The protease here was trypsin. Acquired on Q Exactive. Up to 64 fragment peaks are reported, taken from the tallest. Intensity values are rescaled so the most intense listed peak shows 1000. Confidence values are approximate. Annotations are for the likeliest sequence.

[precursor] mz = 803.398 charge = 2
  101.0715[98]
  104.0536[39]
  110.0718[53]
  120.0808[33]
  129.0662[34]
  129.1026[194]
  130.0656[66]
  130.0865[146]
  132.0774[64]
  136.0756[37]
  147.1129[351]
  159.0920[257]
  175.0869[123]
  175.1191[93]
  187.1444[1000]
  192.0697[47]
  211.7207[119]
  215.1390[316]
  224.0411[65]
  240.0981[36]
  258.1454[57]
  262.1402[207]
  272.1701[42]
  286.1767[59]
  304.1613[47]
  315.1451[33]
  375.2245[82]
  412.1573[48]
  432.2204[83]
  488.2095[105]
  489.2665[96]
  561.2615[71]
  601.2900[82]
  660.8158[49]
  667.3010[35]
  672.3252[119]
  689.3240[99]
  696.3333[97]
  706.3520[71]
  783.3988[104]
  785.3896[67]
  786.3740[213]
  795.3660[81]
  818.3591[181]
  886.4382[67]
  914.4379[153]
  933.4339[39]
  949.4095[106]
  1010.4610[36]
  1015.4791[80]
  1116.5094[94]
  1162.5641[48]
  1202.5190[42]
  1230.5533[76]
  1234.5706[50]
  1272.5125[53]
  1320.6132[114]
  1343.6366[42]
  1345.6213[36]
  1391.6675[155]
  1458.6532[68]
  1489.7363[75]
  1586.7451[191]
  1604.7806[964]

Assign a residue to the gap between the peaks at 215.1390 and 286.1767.
They sit 71.0377 apart, and that matches alanine (A) (residue mass 71.0371).

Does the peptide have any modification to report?
No, none to report.

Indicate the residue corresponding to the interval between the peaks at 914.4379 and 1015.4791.
The match is threonine (T): gap 101.0412, residue mass 101.0477.

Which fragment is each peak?
101.0715 imm Q, 104.0536 imm M, 110.0718 imm H, 120.0808 imm F, 129.1026 y1-H2O, 130.0865 y1-NH3, 147.1129 y1, 187.1444 a2, 215.1390 b2, 258.1454 y2-H2O, 286.1767 b3, 660.8158 y11++, 696.3333 y12++, 783.3988 y6, 914.4379 y7, 1015.4791 y8, 1162.5641 y9, 1320.6132 y11, 1391.6675 y12

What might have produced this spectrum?
TIAGTFTMHQELEK
Confidence: near certain
Competing matches: none found

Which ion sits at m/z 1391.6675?
At m/z 1391.6675: y12, corresponding to the last 12 residues (AGTFTMHQELEK), charge 1+.

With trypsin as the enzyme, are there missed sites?
None present.

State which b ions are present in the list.
b2 and b3.